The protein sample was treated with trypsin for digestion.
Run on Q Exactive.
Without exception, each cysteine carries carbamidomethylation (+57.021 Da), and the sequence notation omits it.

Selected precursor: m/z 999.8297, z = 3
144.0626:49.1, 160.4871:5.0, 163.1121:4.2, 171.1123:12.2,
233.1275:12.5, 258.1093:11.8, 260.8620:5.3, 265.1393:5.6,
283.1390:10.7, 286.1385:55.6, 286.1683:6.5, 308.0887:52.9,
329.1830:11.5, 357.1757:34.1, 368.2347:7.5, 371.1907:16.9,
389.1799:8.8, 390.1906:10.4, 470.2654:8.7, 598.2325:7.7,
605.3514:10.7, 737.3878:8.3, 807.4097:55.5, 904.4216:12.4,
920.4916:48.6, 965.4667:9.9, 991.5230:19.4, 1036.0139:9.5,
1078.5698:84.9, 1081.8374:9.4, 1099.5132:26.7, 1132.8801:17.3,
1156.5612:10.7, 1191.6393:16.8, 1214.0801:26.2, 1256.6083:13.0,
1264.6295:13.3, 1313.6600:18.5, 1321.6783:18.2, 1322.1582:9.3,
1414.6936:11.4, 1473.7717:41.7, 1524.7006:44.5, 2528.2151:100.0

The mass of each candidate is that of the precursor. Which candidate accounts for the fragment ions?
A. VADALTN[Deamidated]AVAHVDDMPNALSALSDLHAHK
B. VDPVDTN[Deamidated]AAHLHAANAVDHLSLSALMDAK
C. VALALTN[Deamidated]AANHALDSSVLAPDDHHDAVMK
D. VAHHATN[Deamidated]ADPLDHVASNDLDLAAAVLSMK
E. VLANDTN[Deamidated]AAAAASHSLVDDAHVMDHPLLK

Best fit: A

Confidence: good
Assigned peaks:
* 171.11 = b2
* 258.11 = internal ADA
* 283.14 = internal PNA
* 286.14 = b3
* 329.18 = a4
* 357.18 = b4
* 371.19 = internal ADAL
* 470.27 = b5
* 605.35 = y5
* 737.39 = y14++
* 807.41 = y7
* 920.49 = y8
* 991.52 = y9
* 1036.01 = y19++
* 1078.57 = y10
* 1156.56 = y22++
* 1191.64 = y11
* 1214.08 = y23++
* 1264.63 = y24++
* 1322.16 = b26++
* 1473.77 = y14
* 1524.70 = b15
* 2528.22 = y24